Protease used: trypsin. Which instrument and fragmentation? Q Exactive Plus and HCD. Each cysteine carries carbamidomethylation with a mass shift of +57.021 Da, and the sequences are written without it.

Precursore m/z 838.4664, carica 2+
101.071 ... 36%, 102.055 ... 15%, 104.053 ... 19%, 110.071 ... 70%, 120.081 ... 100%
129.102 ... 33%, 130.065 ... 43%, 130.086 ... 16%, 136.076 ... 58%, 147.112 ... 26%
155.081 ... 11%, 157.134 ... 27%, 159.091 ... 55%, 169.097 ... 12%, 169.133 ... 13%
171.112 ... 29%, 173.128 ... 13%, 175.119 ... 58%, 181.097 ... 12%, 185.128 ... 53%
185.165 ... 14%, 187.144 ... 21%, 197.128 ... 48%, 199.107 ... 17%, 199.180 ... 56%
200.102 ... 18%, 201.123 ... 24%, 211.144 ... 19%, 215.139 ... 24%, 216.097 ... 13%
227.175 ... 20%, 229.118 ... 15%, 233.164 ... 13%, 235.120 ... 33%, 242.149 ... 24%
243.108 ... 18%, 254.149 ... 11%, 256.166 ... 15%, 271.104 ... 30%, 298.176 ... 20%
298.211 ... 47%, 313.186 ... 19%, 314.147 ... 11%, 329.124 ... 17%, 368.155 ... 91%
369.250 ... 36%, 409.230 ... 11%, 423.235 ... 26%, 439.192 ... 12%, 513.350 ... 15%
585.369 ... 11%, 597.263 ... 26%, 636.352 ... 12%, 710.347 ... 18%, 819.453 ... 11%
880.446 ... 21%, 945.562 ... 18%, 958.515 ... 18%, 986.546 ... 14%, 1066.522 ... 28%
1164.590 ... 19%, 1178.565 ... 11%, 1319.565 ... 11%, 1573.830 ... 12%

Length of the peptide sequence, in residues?
16 residues in total.

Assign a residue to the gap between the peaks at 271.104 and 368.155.
Observed 97.051, residue mass 97.053, matched to proline (P).

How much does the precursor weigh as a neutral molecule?
Using (m/z − 1.00728) × 2, the mass is 1674.918 Da.

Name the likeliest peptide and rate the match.
ALLALQWGLLSAAPHD, probability 99%

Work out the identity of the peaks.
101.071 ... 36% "imm. Q", 102.055 ... 15% "?", 104.053 ... 19% "?", 110.071 ... 70% "imm. H", 120.081 ... 100% "?"
129.102 ... 33% "?", 130.065 ... 43% "?", 130.086 ... 16% "?", 136.076 ... 58% "?", 147.112 ... 26% "?"
155.081 ... 11% "?", 157.134 ... 27% "a2", 159.091 ... 55% "imm. W", 169.097 ... 12% "?", 169.133 ... 13% "?"
171.112 ... 29% "?", 173.128 ... 13% "?", 175.119 ... 58% "?", 181.097 ... 12% "?", 185.128 ... 53% "b2"
185.165 ... 14% "?", 187.144 ... 21% "?", 197.128 ... 48% "?", 199.107 ... 17% "?", 199.180 ... 56% "?"
200.102 ... 18% "?", 201.123 ... 24% "?", 211.144 ... 19% "?", 215.139 ... 24% "?", 216.097 ... 13% "?"
227.175 ... 20% "?", 229.118 ... 15% "?", 233.164 ... 13% "?", 235.120 ... 33% "?", 242.149 ... 24% "?"
243.108 ... 18% "?", 254.149 ... 11% "?", 256.166 ... 15% "?", 271.104 ... 30% "y2", 298.176 ... 20% "?"
298.211 ... 47% "b3", 313.186 ... 19% "int. ALQ", 314.147 ... 11% "?", 329.124 ... 17% "?", 368.155 ... 91% "y3"
369.250 ... 36% "b4", 409.230 ... 11% "?", 423.235 ... 26% "?", 439.192 ... 12% "y4", 513.350 ... 15% "?"
585.369 ... 11% "?", 597.263 ... 26% "y6", 636.352 ... 12% "?", 710.347 ... 18% "y7", 819.453 ... 11% "?"
880.446 ... 21% "y9", 945.562 ... 18% "?", 958.515 ... 18% "?", 986.546 ... 14% "?", 1066.522 ... 28% "y10"
1164.590 ... 19% "?", 1178.565 ... 11% "?", 1319.565 ... 11% "?", 1573.830 ... 12% "?"

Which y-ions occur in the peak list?
y2, y3, y4, y6, y7, y9 and y10.

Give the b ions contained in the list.
b2, b3 and b4.